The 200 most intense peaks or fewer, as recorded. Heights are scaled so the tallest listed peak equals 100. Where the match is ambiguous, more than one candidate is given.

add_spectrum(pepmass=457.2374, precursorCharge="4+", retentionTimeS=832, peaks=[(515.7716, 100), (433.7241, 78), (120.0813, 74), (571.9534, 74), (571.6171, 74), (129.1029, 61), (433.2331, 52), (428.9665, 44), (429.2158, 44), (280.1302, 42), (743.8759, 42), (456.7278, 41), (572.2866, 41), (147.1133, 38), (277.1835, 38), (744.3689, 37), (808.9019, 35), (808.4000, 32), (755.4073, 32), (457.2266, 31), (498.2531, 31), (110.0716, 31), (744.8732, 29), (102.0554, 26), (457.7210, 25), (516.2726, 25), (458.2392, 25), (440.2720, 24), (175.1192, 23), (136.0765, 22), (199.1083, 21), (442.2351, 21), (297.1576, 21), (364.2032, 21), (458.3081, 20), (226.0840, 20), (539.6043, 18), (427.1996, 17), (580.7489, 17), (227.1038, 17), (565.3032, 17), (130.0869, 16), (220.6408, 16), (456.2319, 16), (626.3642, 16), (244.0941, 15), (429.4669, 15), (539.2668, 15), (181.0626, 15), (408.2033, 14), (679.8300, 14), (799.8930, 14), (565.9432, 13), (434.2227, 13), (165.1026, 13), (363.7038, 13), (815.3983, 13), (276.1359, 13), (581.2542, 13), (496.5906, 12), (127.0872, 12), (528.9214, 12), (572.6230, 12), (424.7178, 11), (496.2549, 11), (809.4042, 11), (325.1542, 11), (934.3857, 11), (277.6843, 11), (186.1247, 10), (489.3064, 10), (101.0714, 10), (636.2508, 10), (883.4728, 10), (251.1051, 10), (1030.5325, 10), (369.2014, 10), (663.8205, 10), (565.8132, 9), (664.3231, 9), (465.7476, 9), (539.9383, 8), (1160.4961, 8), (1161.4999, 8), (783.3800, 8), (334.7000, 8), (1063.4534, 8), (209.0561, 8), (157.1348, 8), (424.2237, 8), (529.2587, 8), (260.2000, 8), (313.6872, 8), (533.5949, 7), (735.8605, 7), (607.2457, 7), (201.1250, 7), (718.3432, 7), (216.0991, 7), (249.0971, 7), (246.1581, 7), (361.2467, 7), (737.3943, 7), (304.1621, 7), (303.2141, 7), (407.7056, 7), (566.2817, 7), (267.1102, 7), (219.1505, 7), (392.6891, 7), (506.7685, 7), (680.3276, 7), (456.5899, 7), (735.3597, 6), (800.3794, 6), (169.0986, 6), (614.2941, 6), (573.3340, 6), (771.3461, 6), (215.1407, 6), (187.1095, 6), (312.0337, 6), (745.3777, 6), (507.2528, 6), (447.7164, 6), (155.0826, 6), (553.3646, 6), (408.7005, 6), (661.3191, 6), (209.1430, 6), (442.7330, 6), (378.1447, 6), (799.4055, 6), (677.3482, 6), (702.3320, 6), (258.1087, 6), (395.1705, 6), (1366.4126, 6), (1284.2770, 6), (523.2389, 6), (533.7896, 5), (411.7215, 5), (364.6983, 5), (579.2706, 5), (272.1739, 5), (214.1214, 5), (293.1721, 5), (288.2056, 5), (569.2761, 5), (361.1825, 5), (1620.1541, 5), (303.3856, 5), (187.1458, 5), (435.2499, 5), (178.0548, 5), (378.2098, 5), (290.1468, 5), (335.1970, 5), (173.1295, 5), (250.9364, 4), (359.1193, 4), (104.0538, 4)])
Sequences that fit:
1. IPEGERVDFDDIHRK (99%)
PTMs: none
Formula: C79H124N24O26
Precursor error: +4.7 ppm
From protein: Troponin T, slow skeletal muscle (Tnnt1, O88346)
Observed mass: 1824.920 Da
Peak annotations: 102.0554 (imm(E)); 110.0716 (imm(H)); 120.0813 (imm(F)); 129.1029 (y1-H2O); 130.0869 (y1-NH3); 147.1133 (y1); 220.6408 (y3++); 277.1835 (y4++); 277.6843 (y4++ isotope); 303.2141 (y2); 334.7000 (y5++); 428.9665 (y14++++); 429.2158 (y14++++ isotope); 429.4669 (y14++++ 2nd isotope); 440.2720 (y3); 465.7476 (y7++); 496.2549 (y12+++); 496.5906 (y12+++ isotope); 539.2668 (y13+++); 539.6043 (y13+++ isotope); 539.9383 (y13+++ 2nd isotope); 553.3646 (y4); 571.6171 (y14+++); 571.9534 (y14+++ isotope); 572.2866 (y14+++ 2nd isotope); 572.6230 (y14+++ 3rd isotope); 735.3597 (y12-NH3++); 735.8605 (y12-NH3++ isotope); 743.8759 (y12++); 799.4055 (y13-H2O++); 799.8930 (y13-NH3++); 808.4000 (y13++); 808.9019 (y13++ isotope); 809.4042 (y13++ 2nd isotope)

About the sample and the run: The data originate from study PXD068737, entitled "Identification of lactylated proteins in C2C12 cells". This one is from Mus musculus. Recorded for this sample: strain: C2C12; material: cells; treatment: lactate; dose: 50 mM; extract: anti-lactyl-lysine immunoprecipitation. The peptides result from digestion with trypsin. Instrument: Orbitrap Exploris 480 (fragmentation by HCD).